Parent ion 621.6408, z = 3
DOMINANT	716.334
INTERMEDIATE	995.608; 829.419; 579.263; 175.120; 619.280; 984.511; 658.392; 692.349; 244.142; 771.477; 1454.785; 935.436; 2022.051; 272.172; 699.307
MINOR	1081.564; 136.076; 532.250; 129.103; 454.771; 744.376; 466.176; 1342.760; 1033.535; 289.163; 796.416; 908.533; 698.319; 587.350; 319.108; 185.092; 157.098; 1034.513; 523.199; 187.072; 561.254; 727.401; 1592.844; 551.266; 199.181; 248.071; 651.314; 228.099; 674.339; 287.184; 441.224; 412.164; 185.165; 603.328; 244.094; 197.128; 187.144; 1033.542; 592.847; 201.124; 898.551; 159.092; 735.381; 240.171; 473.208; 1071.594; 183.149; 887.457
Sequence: SC(+57.02)AFLIADGVIPSNENR 99%
Modified residues: carbamidomethylation on C2
Calculated mass: 1861.8992 Da
Precursor mass error: +0.7 ppm
Intensity explained: 59%
Bond coverage: 12 of 16
Source protein: Alanine--tRNA ligase (alaS, A0A7H8UDQ4)
Protein's organism: Enterobacter cloacae
Observed mass: 1861.901 Da
Order not shown by the fragments: S1-C2, A7-G9, N14-E15
Annotation: 129.103: int. GV-CO; 157.098: int. GV; 175.120: y1; 185.092: int. PS; 187.072: int. AD; 244.094: int. NE; 248.071: b2; 289.163: y2; 319.108: b3; 466.176: b4; 532.250: y4; 551.266: a5; 561.254: b5-H2O; 579.263: b5; 619.280: y5; 674.339: b6-H2O; 692.349: b6; 698.319: y6-H2O; 699.307: y6-NH3; 716.334: y6; 829.419: y7; 935.436: b9

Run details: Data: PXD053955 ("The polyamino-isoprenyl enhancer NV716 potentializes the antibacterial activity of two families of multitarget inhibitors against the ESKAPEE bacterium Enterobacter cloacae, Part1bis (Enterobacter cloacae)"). Biological source: Enterobacter cloacae. The sample: strain: ATCC 23355; material: cell lysate; extract: streptavidin enrichment of click-labelled proteins. Proteins were cut into peptides with trypsin. The instrument in this experiment was Q Exactive Plus. Peaks come from MaxQuant's processed lists, in which most multiply charged fragments are given as 1+.